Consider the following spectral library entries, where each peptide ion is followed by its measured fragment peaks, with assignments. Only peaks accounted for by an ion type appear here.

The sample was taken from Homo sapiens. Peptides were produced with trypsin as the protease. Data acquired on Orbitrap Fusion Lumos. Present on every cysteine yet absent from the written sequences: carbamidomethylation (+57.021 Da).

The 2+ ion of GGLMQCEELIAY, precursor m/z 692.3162
136.075 32.64 (Imm-Y)
157.133 5.43 (IA-CO internal)
182.081 100.00 (y1)
185.128 9.94 (IA internal)
228.135 11.54 (b3)
253.118 68.12 (y2)
290.079 6.26 (CE internal)
419.123 15.09 (CEE internal)
487.234 10.96 (b5)
547.180 7.63 (QCEE internal)
905.348 33.52 (b8)
990.430 7.18 (a9)
1000.427 11.44 (b9-H2O)
1018.428 39.18 (b9)
1131.507 7.68 (b10)
Posterior probability: 99%

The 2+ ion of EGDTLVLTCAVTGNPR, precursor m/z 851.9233
175.117 7.96 (y1)
272.171 10.46 (y2)
385.134 11.56 (b4-H2O)
443.236 11.67 (y4)
488.233 12.91 (y9²⁺)
498.219 14.75 (b5-H2O)
516.234 18.19 (b5)
544.285 18.28 (y5)
615.298 9.15 (b6)
643.352 13.88 (y6)
714.392 16.03 (y7)
874.415 36.64 (y8)
975.467 83.98 (y9)
1088.548 100.00 (y10)
1187.616 58.60 (y11)
1300.691 12.88 (y12)
Posterior probability: 99%

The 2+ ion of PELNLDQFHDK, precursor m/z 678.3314
120.080 5.66 (Imm-F)
129.102 10.41 (y1-H2O)
130.086 5.84 (y1-NH3)
147.112 8.57 (y1)
199.107 73.68 (a2)
200.138 4.20 (LN-CO internal)
227.102 100.00 (b2)
228.133 5.34 (LN internal)
253.093 13.38 (HD internal)
262.140 19.95 (y2)
285.134 4.82 (FH internal)
340.188 23.96 (b3)
357.178 5.30 (ELN internal)
381.190 6.46 (y3-H2O)
399.200 35.67 (y3)
426.238 3.88 (a4)
437.205 3.21 (b4-NH3)
454.230 14.66 (b4)
546.269 16.17 (y4)
565.283 5.85 (y9²⁺)
605.280 4.08 (b10²⁺)
656.317 4.80 (y5-H2O)
657.303 10.25 (y5-NH3)
669.818 5.17 (precursor-NH3²⁺)
674.328 18.88 (y5)
682.343 8.94 (b6)
789.357 35.52 (y6)
902.440 24.77 (y7)
999.462 7.97 (y8-NH3)
1016.483 46.02 (y8)
1129.569 61.77 (y9)
1240.604 6.76 (y10-H2O)
1241.609 8.53 (y10-H2O isotope)
1258.616 24.32 (y10)
Posterior probability: 99%